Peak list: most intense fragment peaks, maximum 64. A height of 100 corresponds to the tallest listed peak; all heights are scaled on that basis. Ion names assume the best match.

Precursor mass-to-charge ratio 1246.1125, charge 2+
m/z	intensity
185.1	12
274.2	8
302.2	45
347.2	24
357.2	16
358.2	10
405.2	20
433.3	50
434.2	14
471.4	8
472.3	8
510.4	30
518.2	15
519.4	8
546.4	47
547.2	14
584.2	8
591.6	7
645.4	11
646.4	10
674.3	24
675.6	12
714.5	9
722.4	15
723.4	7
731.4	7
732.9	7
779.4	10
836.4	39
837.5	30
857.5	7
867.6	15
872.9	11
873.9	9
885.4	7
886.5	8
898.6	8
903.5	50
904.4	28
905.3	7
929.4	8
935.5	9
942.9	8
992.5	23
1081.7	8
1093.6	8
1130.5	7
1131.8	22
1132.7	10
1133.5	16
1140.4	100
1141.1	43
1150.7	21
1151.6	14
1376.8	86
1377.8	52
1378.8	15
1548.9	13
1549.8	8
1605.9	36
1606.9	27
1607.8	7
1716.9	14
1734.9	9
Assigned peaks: y3 +SIK 347.2 | y4 +Y 510.4 | y6 +PD 722.4 | y7 +G 779.4 | y8 +G 836.4 | y9 +V 935.5 | y10 +G 992.5 | y11 +T 1093.6 | y12 +G 1150.7 | y14 +PE 1376.8 | y16 +GD 1548.9 | y17 +G 1605.9 | y18²⁺ +Q 867.6 | y23²⁺ 1140.4 | b6 645.4 | b8 +IQ 886.5 | y12-NH3 1133.5 | y18-NH3 1716.9 | a2 185.1 | y6 iso1 723.4 | y12 iso1 1151.6 | y14 iso1 1377.8 | y16 iso1 1549.8 | y17 iso1 1606.9
First choice: VIPGFMIQGGDPEGTGVGGPDYSIK [99%]
Mods: none | Chemical formula: C111H171N27O36S | Share of listed intensity explained: 48% | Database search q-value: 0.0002 | Protein: Peptidyl-prolyl cis-trans isomerase (Ccel_1402, B8I1F8) | Protein positions: 50-74 | Taxon: Ruminiclostridium cellulolyticum | Observed mass: 2490.210 Da | Order not fixed by the main ion series: V1-I2, P3-M6, G10-D11, P12-E13, P20-D21, S23-K25

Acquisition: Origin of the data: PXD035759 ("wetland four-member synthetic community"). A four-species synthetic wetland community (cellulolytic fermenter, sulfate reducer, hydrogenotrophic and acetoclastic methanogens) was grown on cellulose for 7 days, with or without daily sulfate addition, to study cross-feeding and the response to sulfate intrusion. Experimental condition: organism: Ruminiclostridium cellulolyticum + Desulfovibrio vulgaris + Methanospirillum hungatei + Methanosaeta concilii; strain: H10 + Hildenborough + JF-1 + GP6; material: cells (quad-culture cell pellet); medium: modified VM medium with 10 g/L cellulose. The sample was digested using trypsin. Spectra from LTQ Orbitrap Elite, fragmentation method HCD. MS2 resolution: low (0.5 m/z tolerance).